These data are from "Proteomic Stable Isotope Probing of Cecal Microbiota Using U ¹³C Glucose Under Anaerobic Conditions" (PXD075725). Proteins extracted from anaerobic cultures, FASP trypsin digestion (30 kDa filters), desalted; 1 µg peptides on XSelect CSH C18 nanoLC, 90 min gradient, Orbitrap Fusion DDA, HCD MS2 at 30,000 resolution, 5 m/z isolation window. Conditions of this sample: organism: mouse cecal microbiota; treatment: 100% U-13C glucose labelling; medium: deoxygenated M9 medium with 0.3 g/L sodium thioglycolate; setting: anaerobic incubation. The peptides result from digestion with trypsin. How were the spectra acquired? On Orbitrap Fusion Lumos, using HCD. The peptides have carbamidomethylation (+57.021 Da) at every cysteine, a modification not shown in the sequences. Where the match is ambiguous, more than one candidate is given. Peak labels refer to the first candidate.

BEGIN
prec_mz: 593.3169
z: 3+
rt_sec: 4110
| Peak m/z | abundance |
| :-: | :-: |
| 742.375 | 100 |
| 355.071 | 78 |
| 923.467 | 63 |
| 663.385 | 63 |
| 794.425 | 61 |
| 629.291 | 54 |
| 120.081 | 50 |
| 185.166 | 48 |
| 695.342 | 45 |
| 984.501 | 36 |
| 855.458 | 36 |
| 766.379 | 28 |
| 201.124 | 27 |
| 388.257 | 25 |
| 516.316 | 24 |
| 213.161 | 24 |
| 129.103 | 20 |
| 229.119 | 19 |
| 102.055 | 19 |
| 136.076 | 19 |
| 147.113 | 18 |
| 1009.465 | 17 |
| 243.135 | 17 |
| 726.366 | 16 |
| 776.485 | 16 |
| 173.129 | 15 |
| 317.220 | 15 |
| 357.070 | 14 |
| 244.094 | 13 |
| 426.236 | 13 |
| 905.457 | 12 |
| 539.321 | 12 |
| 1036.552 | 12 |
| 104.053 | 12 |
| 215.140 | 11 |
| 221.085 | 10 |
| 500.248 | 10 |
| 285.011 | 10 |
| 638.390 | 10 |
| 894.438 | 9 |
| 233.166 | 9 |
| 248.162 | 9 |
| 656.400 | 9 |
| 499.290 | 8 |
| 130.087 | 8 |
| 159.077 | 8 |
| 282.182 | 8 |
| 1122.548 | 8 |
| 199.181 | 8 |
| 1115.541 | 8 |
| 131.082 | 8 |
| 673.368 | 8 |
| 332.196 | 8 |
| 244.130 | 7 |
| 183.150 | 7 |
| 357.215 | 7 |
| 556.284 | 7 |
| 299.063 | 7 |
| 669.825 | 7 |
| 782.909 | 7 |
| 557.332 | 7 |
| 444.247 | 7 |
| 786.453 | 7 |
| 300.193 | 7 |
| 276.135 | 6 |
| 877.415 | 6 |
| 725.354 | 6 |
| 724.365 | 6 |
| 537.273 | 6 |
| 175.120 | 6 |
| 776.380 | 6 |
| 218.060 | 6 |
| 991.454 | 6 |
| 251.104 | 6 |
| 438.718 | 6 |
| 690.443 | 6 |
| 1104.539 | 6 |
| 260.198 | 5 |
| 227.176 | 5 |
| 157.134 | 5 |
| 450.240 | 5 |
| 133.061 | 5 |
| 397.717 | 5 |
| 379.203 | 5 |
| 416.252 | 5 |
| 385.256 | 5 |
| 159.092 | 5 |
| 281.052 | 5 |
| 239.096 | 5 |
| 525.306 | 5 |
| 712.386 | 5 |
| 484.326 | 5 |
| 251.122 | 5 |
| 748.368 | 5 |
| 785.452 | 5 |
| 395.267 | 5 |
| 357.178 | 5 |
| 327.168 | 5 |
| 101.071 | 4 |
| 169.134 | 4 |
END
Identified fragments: 147.11 [y1 +K] | 248.16 [y2 +T] | 379.20 [y3 +M] | 450.24 [y4 +A] | 537.27 [y5 +S] | 695.34 [y7 +TG] | 766.38 [y8 +A] | 894.44 [y9 +Q] | 1009.47 [y10 +D] | 1122.55 [y11 +I] | 213.16 [b2 +IV] | 300.19 [b3 +S] | 557.33 [b6 +ISG] | 656.40 [b7 +V] | 129.10 [y1-H2O] | 130.09 [y1-NH3] | 748.37 [y8-H2O] | 877.42 [y9-NH3] | 438.72 [y9-H2O++] | 991.45 [y10-H2O] | 1104.54 [y11-H2O] | 282.18 [b3-H2O] | 395.27 [b4-H2O] | 539.32 [b6-H2O] | 638.39 [b7-H2O] | 185.17 [a2] | 244.13 [SGV internal] | 357.18 [IDQ internal] | 357.22 [ISGV internal] | 101.07 [imm. Q] | 104.05 [imm. M]
Putative IDs:
1) IVSISGVIDQATGSAMTK (99%)
Modifications: none; Chemical formula: C75H132N20O27S; Calculated mass: 1776.9292 Da; Matched intensity: 25%; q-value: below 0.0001; Observed mass: 1776.929 Da